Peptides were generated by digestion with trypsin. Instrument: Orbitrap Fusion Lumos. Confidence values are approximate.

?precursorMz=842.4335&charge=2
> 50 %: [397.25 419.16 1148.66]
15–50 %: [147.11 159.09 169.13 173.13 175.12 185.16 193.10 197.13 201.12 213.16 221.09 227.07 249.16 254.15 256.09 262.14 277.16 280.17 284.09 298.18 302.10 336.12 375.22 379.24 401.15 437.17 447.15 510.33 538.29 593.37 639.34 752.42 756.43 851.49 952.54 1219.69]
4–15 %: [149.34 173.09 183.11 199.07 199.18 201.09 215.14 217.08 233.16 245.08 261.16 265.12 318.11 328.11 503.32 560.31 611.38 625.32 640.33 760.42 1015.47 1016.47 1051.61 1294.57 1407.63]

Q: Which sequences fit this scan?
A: EDGYAPVTVITYLDK
ID confidence: 99%

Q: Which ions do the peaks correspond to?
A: 1148.66 [y10]; 397.25 [int PVTV]; 227.07 [b2-H2O]; 639.34 [y5]; 952.54 [y8]; 302.10 [b3]; 752.42 [y6]; 298.18 [int PVT]; 1219.69 [y11]; 336.12 [int DGY]; 147.11 [y1]; 284.09 [b3-H2O]; 262.14 [y2]; 851.49 [y7]; 510.33 [int PVTVI]; 280.17 [int PVT-H2O]; 447.15 [b4-H2O]; 538.29 [y4]; 375.22 [y3]; 1051.61 [y9]; 611.38 [int PVTVIT]; 245.08 [b2]; 217.08 [a2]

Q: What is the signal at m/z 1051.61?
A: m/z 1051.61, ion y9, the last 9 residues (VTVITYLDK), charge 1+.

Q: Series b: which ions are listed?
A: b2 and b3.

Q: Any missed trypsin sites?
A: Missed cleavages: none.

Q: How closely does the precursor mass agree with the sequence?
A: Error in ppm: +7.2 (calculated m/z 842.4274).